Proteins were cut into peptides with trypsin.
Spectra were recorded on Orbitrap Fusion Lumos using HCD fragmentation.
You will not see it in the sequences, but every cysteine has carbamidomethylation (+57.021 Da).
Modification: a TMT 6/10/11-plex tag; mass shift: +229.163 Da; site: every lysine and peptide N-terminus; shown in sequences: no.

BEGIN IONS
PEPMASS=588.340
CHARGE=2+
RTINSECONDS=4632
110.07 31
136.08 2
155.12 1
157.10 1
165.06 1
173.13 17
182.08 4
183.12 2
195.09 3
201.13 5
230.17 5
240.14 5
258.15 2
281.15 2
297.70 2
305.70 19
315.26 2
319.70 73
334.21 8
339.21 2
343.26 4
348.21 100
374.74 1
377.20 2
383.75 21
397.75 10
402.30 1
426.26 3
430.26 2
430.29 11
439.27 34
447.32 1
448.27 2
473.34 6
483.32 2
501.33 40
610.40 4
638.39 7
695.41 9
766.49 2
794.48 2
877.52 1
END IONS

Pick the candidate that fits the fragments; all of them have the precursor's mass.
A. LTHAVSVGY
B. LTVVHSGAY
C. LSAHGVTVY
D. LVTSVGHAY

C
Ion matches (b and y): 2 for A, 2 for B, 12 for C and 2 for D.

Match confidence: near certain, 99%
Fragment annotation:
m/z 110.07: imm(H)
m/z 136.08: imm(Y)
m/z 157.10: int(GV)
m/z 173.13: int(VT-CO)
m/z 182.08: y1
m/z 183.12: int(VT-H2O)
m/z 195.09: int(HG)
m/z 201.13: int(VT)
m/z 230.17: tag ion
m/z 240.14: int(GVT-H2O)
m/z 258.15: int(GVT)
m/z 281.15: y2
m/z 315.26: a1
m/z 319.70: b4^2+
m/z 339.21: b5-H2O^2+
m/z 343.26: b1
m/z 348.21: b5^2+
m/z 397.75: b6^2+
m/z 402.30: a2
m/z 430.29: b2
m/z 439.27: b7-H2O^2+
m/z 448.27: b7^2+
m/z 473.34: a3
m/z 483.32: b3-H2O
m/z 501.33: b3
m/z 610.40: a4
m/z 638.39: b4
m/z 695.41: b5
m/z 766.49: a6
m/z 794.48: b6
m/z 877.52: b7-H2O